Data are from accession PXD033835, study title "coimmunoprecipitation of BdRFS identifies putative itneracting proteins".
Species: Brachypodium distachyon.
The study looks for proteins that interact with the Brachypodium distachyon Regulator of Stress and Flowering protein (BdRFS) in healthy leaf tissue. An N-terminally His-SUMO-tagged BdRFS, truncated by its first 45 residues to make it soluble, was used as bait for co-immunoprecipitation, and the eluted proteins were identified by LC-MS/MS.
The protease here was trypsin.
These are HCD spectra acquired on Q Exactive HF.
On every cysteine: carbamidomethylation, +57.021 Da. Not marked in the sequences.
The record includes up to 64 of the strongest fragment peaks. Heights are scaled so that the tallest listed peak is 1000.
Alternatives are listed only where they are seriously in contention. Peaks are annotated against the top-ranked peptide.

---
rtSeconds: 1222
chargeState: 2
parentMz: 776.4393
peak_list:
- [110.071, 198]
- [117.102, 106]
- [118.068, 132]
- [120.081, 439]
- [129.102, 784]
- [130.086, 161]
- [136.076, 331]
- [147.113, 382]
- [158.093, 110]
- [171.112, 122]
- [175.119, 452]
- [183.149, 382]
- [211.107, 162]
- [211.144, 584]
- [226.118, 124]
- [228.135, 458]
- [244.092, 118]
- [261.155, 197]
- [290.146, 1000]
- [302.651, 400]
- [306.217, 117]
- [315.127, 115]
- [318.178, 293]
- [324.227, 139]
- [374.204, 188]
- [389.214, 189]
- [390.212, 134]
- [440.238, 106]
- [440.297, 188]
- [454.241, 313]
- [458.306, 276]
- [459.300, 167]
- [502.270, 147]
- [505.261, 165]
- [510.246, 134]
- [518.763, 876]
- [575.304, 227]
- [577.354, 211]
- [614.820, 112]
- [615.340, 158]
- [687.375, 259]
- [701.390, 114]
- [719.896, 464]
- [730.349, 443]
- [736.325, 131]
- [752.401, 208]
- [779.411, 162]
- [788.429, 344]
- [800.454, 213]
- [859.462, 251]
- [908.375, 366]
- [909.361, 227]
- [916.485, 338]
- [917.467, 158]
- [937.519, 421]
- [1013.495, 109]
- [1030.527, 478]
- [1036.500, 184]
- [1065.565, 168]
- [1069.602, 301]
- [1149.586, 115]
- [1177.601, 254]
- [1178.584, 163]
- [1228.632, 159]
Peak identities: y1-H2O 129.102, b2 211.144, y13++ 719.896, y9 937.519, a2 183.149, y1 147.113, imm. Y 136.076, y3 318.178, y7 687.375, y8 800.454, b6 752.401, imm. H 110.071, y2 261.155, y4 389.214, internal-PLY 374.204, y10 1065.565, y1-NH3 130.086, y11 1228.632, b5 615.340, b3 324.227, b3-H2O 306.217, y11++ 614.820
Peptide call: IPLYQHIANLAGNK (99%)
PTMs: none | Elemental formula: C71H114N20O19 | Monoisotopic mass: 1550.8569 Da | Share of listed intensity explained: 36% | Cleavages seen: 11 of 13 | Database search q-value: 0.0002 | Precursor neutral mass: 1550.864 Da | Order not shown by the fragments: A8-L10
Apparently also in the isolation window: RGLLHSDQELFNGASQDALVR (3+), giving y1 175.119, b4 440.297, y4 458.306, b5 577.354, y6 701.390, b7 779.411, y8 859.462, y9 916.485, y10 1030.527